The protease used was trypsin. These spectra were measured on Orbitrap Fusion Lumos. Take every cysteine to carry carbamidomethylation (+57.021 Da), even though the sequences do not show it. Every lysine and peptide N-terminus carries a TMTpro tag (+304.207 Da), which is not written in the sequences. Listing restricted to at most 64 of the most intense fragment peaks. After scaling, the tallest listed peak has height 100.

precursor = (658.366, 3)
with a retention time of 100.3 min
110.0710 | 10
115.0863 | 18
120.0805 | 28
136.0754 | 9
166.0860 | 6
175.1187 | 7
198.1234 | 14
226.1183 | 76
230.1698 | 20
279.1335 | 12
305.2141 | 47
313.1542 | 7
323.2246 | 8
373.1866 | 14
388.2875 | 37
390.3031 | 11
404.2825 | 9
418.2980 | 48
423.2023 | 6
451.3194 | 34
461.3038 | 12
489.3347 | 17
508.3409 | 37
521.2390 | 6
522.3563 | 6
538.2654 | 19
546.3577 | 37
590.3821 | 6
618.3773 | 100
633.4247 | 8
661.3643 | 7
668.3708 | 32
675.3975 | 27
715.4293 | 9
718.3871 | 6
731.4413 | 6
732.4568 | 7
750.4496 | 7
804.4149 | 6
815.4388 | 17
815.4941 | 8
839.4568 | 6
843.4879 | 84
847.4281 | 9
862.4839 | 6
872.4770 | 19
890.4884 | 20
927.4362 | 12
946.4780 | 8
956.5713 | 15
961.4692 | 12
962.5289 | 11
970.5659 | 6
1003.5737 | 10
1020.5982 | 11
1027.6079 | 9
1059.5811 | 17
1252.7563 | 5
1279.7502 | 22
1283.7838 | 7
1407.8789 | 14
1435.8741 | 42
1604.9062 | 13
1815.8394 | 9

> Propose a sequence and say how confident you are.
#1 LAEPQIAMFCGK: 99%

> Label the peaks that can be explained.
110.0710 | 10 n/a
115.0863 | 18 n/a
120.0805 | 28 immonium F
136.0754 | 9 n/a
166.0860 | 6 n/a
175.1187 | 7 n/a
198.1234 | 14 n/a
226.1183 | 76 n/a
230.1698 | 20 n/a
279.1335 | 12 n/a
305.2141 | 47 cleaved tag
313.1542 | 7 n/a
323.2246 | 8 n/a
373.1866 | 14 n/a
388.2875 | 37 n/a
390.3031 | 11 a1
404.2825 | 9 n/a
418.2980 | 48 b1
423.2023 | 6 n/a
451.3194 | 34 y1
461.3038 | 12 n/a
489.3347 | 17 b2
508.3409 | 37 y2
521.2390 | 6 n/a
522.3563 | 6 n/a
538.2654 | 19 n/a
546.3577 | 37 n/a
590.3821 | 6 a3
618.3773 | 100 b3
633.4247 | 8 n/a
661.3643 | 7 n/a
668.3708 | 32 y3
675.3975 | 27 n/a
715.4293 | 9 b4
718.3871 | 6 n/a
731.4413 | 6 n/a
732.4568 | 7 n/a
750.4496 | 7 n/a
804.4149 | 6 n/a
815.4388 | 17 y4
815.4941 | 8 a5
839.4568 | 6 n/a
843.4879 | 84 b5
847.4281 | 9 n/a
862.4839 | 6 n/a
872.4770 | 19 n/a
890.4884 | 20 n/a
927.4362 | 12 n/a
946.4780 | 8 y5
956.5713 | 15 b6
961.4692 | 12 n/a
962.5289 | 11 n/a
970.5659 | 6 n/a
1003.5737 | 10 n/a
1020.5982 | 11 n/a
1027.6079 | 9 b7
1059.5811 | 17 n/a
1252.7563 | 5 n/a
1279.7502 | 22 n/a
1283.7838 | 7 n/a
1407.8789 | 14 n/a
1435.8741 | 42 n/a
1604.9062 | 13 n/a
1815.8394 | 9 n/a

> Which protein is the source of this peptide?
Amyloid-beta precursor protein (App, P12023), residues 29 to 40.

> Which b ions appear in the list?
b1, b2, b3, b4, b5, b6 and b7.

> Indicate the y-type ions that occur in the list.
y1, y2, y3, y4 and y5.